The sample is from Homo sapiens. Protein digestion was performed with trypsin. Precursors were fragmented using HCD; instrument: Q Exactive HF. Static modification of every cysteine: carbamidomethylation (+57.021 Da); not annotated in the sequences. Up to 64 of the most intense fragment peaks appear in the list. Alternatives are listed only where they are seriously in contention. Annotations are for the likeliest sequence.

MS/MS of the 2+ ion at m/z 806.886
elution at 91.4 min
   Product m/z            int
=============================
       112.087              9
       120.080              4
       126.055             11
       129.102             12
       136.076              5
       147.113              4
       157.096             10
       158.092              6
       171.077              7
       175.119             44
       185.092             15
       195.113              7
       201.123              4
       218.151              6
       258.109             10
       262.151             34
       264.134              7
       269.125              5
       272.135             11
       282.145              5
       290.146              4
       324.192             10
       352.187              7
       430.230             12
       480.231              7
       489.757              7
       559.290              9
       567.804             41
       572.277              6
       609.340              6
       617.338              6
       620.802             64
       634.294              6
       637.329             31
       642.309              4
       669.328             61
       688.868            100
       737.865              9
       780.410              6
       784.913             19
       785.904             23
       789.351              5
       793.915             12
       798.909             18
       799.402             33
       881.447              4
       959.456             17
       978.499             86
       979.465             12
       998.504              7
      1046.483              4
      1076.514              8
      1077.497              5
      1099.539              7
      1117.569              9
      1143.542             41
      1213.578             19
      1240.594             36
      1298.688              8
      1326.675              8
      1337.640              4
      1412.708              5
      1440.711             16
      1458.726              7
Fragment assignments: 175.12 (y(1)), 262.15 (y(2)), 634.29 (y(5)), 959.46 (y(8)), 480.23 (y(8)(2+)), 1046.48 (y(9)), 1143.54 (y(10)), 572.28 (y(10)(2+)), 1240.59 (y(11)), 620.80 (y(11)(2+)), 1337.64 (y(12)), 669.33 (y(12)(2+)), 979.47 (b(10)), 158.09 (y(1)-17), 171.08 (b(2)-18), 258.11 (b(3)-18), 264.13 (int SPP-18), 282.15 (int SPP), 112.09 (imm(R-17))
Putative peptide: STSPPPSPEVWADSR - 0.99
Modified residues: none; Monoisotopic mass: 1611.7529 Da; Bonds covered: 8 of 14; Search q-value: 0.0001; From protein: Dematin (DMTN, Q08495); Observed mass: 1611.757 Da; Stretches of unproven order: S1-S3, P8-V10, W11-D13